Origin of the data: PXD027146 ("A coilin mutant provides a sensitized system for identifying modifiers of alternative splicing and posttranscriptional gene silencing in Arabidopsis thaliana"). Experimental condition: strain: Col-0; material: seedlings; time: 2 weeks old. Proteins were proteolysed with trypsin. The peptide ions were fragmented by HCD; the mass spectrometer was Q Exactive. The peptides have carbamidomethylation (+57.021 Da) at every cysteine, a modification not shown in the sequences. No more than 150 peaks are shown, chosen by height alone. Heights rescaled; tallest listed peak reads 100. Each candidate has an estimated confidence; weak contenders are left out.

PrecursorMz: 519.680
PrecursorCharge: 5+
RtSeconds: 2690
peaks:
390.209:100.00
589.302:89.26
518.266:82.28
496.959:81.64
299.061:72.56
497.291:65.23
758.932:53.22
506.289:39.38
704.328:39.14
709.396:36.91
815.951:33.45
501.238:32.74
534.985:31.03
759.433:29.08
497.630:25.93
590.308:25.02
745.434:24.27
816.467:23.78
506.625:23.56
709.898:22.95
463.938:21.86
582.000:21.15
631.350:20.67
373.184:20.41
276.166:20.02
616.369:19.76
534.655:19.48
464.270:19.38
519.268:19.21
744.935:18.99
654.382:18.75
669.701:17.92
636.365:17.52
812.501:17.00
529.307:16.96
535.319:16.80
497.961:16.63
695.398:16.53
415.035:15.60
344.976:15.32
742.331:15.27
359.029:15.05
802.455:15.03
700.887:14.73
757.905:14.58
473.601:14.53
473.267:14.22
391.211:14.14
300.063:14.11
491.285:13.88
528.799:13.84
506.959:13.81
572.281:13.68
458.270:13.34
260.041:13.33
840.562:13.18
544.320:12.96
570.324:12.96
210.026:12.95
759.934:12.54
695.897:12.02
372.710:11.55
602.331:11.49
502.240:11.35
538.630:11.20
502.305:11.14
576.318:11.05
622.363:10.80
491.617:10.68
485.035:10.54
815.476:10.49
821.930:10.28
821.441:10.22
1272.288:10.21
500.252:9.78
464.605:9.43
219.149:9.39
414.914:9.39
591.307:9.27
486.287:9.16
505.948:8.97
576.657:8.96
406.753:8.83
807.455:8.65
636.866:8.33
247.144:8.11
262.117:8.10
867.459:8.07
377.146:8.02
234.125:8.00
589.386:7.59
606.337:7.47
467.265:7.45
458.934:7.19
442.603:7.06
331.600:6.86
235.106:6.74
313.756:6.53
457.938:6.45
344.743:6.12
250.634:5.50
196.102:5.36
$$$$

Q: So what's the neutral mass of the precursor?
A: Subtract 1.00728 from the m/z and multiply the result by 5: 2593.364 Da.

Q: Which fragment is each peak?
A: 276.166 [y2 +TR]; 390.209 [y3 +N]; 589.302 [y5 +AQ]; 704.328 [y6 +D]; 669.701 [y17 3+]; 372.710 [b7 2+]; 528.799 [b10 2+ +PSK]; 709.396 [b13 2+ +TLF]; 473.267 [b13 3+]; 758.932 [b14 2+ +V]; 506.289 [b14 3+]; 815.476 [b15 2+ +I]; 582.000 [b16 3+ +N]; 373.184 [y3-NH3]; 500.252 [y4-H2O]; 501.238 [y4-NH3]; 250.634 [y4-H2O 2+]; 572.281 [y5-NH3]; 570.324 [b11-H2O 2+]; 700.887 [b13-NH3 2+]; 377.146 [int(NFD)]; 391.211 [y3 iso1]; 473.601 [b13 3+ iso1]; 502.240 [y4-NH3 iso1]; 506.625 [b14 3+ iso1]; 506.959 [b14 3+ iso2]; 590.308 [y5 iso1]; 591.307 [y5 iso2]; 709.898 [b13 2+ iso1]; 759.433 [b14 2+ iso1]; 759.934 [b14 2+ iso2]

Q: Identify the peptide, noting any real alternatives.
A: RSSSGLRPSKTLFVINFDAQNTR
Assignment confidence: 99%

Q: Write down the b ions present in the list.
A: b7, b10, b13, b14, b15 and b16.

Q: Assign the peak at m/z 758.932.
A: The ion at m/z 758.932 is b14 2+, corresponding to the first 14 residues (RSSSGLRPSKTLFV), charge 2+.

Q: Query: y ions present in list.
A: y2, y3, y5, y6 and y17.

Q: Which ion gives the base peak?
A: That's y3 at m/z 390.209, in other words the last 3 residues (NTR), charge 1+.